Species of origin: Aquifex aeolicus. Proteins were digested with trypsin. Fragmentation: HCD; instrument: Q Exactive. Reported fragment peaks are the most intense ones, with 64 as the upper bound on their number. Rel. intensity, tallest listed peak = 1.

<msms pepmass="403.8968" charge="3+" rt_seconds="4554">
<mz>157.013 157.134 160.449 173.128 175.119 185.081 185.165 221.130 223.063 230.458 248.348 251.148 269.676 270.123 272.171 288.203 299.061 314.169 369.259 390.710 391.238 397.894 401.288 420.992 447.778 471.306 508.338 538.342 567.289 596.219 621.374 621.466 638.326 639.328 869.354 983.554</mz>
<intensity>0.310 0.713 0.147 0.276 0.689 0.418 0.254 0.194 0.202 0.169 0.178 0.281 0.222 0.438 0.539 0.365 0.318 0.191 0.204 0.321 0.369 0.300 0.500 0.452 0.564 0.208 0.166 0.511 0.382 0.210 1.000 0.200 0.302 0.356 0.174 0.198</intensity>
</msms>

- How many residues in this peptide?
  Length: 9 residues.

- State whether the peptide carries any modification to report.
  The answer is no.

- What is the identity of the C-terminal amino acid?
  Arginine (R).

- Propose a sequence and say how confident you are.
  #1 EWLDKHLLR | confident

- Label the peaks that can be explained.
  175.119 y1
288.203 y2
401.288 y3
538.342 y4
269.676 y4++
391.238 y6++
447.778 y7++
397.894 prec-H2O+++

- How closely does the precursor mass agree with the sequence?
  Calculation gives m/z 403.8961, hence an error of +1.6 ppm.

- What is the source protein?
  Glutamate synthase [NADPH] large chain (gltB, O67512), residues 414 to 422.